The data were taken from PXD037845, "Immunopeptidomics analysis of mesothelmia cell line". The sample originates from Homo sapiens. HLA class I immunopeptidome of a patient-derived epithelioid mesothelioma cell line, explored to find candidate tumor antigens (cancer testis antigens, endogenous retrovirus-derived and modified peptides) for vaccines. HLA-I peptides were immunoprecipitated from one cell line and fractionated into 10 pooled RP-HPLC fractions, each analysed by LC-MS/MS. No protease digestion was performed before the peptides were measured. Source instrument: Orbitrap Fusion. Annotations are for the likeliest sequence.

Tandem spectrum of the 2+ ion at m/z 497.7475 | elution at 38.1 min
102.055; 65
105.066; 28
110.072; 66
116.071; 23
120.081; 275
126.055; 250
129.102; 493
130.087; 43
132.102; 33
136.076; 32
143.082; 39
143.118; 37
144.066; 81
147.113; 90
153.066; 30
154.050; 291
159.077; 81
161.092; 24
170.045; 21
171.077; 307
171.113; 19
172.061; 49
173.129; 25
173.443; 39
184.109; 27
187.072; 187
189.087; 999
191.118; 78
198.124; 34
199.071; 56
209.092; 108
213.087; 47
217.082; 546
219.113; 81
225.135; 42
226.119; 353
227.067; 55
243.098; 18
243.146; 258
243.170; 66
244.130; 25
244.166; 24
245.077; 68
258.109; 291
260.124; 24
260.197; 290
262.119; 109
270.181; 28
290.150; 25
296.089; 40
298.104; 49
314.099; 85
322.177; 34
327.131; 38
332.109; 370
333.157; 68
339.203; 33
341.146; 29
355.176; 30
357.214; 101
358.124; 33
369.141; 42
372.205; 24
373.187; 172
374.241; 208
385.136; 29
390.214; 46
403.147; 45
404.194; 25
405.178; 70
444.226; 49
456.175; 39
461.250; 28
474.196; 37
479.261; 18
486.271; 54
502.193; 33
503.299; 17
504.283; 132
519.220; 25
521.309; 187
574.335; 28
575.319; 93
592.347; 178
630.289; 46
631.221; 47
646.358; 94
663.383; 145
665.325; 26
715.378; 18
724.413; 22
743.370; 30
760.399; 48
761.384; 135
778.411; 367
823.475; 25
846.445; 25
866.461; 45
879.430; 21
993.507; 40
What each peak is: 132.102 y1, 260.197 y2, 374.241 y3, 521.309 y4, 592.347 y5, 663.383 y6, 778.411 y7, 217.082 b2, 332.109 b3, 403.147 b4, 243.170 y2-NH3, 357.214 y3-NH3, 503.299 y4-H2O, 504.283 y4-NH3, 575.319 y5-NH3, 646.358 y6-NH3, 760.399 y7-H2O, 761.384 y7-NH3, 199.071 b2-H2O, 314.099 b3-H2O, 385.136 b4-H2O, 456.175 b5-H2O, 189.087 a2, 143.082 AA internal, 159.077 DA-CO internal, 187.072 DA internal, 191.118 AF-CO internal, 219.113 AF internal, 227.067 ED-H2O internal, 243.146 NK internal, 245.077 ED internal, 258.109 DAA internal, 262.119 FN internal, 290.150 AAF internal, 333.157 AFN internal, 390.214 FNK internal, 404.194 AAFN internal, 405.178 DAAF internal, 461.250 AFNK internal, 102.055 imm E, 120.081 imm F
Best match: SEDAAFNKI - firm
Elemental formula: C43H67N11O16 | Precursor mass error: +3.7 ppm | Cleavages seen: 7 of 8 | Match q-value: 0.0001 | Protein match: Ankyrin repeat domain-containing protein 27 (ANKRD27, Q96NW4)